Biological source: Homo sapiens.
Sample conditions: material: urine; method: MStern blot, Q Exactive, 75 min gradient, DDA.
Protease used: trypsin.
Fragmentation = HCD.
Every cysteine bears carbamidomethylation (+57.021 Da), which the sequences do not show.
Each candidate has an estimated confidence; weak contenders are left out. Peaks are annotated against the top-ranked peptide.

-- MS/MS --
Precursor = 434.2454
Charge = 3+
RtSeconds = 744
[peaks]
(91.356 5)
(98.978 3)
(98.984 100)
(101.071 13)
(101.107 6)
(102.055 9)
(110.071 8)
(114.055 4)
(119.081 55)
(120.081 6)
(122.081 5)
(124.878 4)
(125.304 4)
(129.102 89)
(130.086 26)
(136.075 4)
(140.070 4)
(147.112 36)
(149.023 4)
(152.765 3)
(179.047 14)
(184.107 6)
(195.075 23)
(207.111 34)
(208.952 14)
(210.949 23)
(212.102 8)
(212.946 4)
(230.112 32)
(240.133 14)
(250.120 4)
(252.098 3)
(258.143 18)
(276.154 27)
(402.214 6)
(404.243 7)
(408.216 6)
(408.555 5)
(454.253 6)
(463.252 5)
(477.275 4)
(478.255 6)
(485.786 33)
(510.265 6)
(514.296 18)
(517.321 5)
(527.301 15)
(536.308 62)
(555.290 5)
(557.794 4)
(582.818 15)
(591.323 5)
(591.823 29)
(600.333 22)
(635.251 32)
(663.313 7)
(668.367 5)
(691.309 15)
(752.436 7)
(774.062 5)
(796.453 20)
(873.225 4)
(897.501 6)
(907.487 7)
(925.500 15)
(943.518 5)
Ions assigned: 147.112 -> y1 +K | 276.154 -> y2 +E | 404.243 -> y3 +K | 485.786 -> y8(2+) | 536.308 -> y9(2+) +T | 600.333 -> y10(2+) +Q | 230.112 -> b2 +TQ | 129.102 -> y1-18 | 130.086 -> y1-17 | 258.143 -> y2-18 | 477.275 -> y8-17(2+) | 527.301 -> y9-18(2+) | 591.323 -> y10-18(2+) | 591.823 -> y10-17(2+) | 212.102 -> b2-18 | 101.071 -> Q immonium | 101.107 -> K immonium | 102.055 -> E immonium
Likeliest peptide: TQTPRAELKEK (prob. 0.99)
Monoisotopic mass: 1299.7147 Da | Protein match: Prostaglandin-H2 D-isomerase (PTGDS, P41222) | Residues: 152-162 | Protein's organism: Homo sapiens